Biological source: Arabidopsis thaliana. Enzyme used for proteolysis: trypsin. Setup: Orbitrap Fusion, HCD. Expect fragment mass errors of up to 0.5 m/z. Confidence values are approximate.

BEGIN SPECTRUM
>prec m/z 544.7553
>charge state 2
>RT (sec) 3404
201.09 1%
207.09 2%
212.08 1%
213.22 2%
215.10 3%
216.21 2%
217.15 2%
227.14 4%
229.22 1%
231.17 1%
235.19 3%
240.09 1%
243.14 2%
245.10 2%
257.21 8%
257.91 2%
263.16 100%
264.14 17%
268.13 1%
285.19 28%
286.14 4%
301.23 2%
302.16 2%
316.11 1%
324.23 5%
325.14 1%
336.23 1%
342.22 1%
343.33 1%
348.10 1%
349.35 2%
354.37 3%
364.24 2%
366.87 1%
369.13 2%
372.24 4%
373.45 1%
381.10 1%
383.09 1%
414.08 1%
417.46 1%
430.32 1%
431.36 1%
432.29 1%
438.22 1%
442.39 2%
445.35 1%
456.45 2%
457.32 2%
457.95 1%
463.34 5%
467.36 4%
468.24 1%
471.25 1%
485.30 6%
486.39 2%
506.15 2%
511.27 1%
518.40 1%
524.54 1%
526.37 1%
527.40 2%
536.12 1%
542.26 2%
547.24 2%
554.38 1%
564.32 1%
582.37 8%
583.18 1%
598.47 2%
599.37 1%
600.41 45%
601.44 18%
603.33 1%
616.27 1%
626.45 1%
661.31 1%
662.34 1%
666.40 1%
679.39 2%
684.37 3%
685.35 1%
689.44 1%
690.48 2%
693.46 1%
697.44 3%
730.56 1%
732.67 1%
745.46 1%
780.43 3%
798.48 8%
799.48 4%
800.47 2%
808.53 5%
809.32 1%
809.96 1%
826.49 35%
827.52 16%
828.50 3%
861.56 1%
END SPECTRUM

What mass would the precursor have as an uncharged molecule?
1087.496 Da; that is (m/z − 1.00728) times 2.

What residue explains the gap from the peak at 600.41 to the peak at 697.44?
Measured gap 97.03 versus residue mass 97.05: a match to proline (P).

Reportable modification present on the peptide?
No, nothing to report.

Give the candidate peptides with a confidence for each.
1. HFSLDPEPF [confident]

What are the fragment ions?
a2 257.21; y2 263.16; b2 285.19; b3 372.24; b4-18 467.36; b4-18 13C 468.24; b4 485.30; b4 13C 486.39; b5-18 582.37; b5-18 13C 583.18; b5 600.41; b5 13C 601.44; b6 697.44; a7 798.48; b7-18 808.53; b7 826.49; b7 13C 827.52

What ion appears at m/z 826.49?
m/z 826.49 corresponds to b7, i.e. the first 7 residues (HFSLDPE), charge 1+.

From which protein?
Nucleic acid-binding, OB-fold-like protein (At2g40660, Q93VB0), residues 16 to 24; it is shared, with other genes numbering 4.

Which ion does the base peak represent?
The peak at m/z 263.16 belongs to y2, i.e. the last 2 residues (PF), charge 1+.

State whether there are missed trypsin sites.
No, none.